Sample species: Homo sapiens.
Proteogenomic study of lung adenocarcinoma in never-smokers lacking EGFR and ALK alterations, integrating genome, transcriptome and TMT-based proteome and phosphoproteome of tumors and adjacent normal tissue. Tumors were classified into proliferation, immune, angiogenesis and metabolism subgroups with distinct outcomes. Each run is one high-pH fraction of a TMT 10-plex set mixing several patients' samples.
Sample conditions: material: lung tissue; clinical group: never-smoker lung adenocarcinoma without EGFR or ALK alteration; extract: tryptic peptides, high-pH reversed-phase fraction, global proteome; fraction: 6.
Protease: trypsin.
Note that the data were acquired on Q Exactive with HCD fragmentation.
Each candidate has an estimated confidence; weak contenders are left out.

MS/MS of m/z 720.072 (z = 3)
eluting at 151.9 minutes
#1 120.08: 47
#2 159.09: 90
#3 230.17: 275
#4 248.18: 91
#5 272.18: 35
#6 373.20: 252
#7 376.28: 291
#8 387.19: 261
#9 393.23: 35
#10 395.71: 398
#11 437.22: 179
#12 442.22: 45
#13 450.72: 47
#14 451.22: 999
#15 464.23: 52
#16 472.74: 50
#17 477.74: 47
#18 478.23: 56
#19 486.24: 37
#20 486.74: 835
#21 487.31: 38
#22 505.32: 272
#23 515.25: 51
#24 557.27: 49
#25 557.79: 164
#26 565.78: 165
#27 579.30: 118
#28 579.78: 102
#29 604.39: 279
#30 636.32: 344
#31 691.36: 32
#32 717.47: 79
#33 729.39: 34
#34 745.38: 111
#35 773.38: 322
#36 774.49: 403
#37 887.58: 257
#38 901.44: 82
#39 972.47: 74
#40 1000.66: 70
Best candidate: (+229.16)-YGEGHQAWIIGIVEK(+229.16) (confidence 0.99)
Elemental formula: C95[13C]8H158N22[15N]2O26 | Matched intensity: 77% | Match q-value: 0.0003 | Protein match: Selenide, water dikinase 1 (SEPHS1, P49903) | Species: Homo sapiens | Order not fixed by the main ion series: G2-E3
Ion assignments: 159.09 [Imm-W], 230.17 [tag ion], 376.28 [y_1], 387.19 [b_5(2+)], 393.23 [b_1], 442.22 [b_6-H2O(2+)], 451.22 [b_6(2+)], 477.74 [b_7-H2O(2+)], 478.23 [b_7-NH3(2+)], 486.74 [b_7(2+)], 487.31 [y_2-H2O], 505.32 [y_2], 579.30 [b_3], 579.78 [b_8(2+)], 604.39 [y_3], 636.32 [b_4], 717.47 [y_4], 745.38 [a_5], 773.38 [b_5], 774.49 [y_5], 887.58 [y_6], 901.44 [b_6], 972.47 [b_7], 1000.66 [y_7]